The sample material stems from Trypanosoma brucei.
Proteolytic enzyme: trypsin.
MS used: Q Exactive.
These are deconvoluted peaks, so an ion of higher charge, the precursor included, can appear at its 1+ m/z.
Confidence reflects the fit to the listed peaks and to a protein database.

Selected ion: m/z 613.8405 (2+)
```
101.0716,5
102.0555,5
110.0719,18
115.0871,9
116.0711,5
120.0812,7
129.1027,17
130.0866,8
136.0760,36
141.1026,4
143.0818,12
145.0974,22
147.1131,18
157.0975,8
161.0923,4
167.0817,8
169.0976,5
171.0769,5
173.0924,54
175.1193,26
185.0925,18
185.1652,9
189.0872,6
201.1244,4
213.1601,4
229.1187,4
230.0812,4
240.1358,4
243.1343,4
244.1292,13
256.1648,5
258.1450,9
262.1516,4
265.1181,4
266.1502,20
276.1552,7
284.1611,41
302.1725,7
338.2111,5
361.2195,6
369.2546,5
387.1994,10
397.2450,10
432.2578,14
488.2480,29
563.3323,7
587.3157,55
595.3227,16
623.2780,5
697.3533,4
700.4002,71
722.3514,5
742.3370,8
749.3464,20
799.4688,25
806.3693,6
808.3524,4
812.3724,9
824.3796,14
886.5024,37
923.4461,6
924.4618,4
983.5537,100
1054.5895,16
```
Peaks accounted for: 115.0871 = internal AA-CO | 141.1026 = internal AP-CO | 143.0818 = internal AA | 145.0974 = a(2)+ | 157.0975 = internal PS-CO | 167.0817 = internal PS-H2O | 169.0976 = internal AP | 173.0924 = b(2)+ | 175.1193 = y(1)+ | 185.0925 = internal PS | 185.1652 = internal VI-CO | 201.1244 = internal VT | 213.1601 = internal VI | 240.1358 = internal AAP | 244.1292 = b(3)+ | 266.1502 = internal PSV-H2O | 284.1611 = internal PSV | 387.1994 = y(3)+ | 397.2450 = internal PSVI | 488.2480 = y(4)+ | 587.3157 = y(5)+ | 700.4002 = y(6)+ | 799.4688 = y(7)+ | 886.5024 = y(8)+ | 983.5537 = y(9)+ | 1054.5895 = y(10)+
Best candidate: TAAPSVIVTPDR (prob. 99%)
Modifications: none
Error: -0.2 ppm
Bonds covered: 9 of 11
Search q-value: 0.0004
Protein match: MSP domain-containing protein (Tb11.01.4810, Q382L3)
Position in protein: 5-16
Observed mass: 1225.666 Da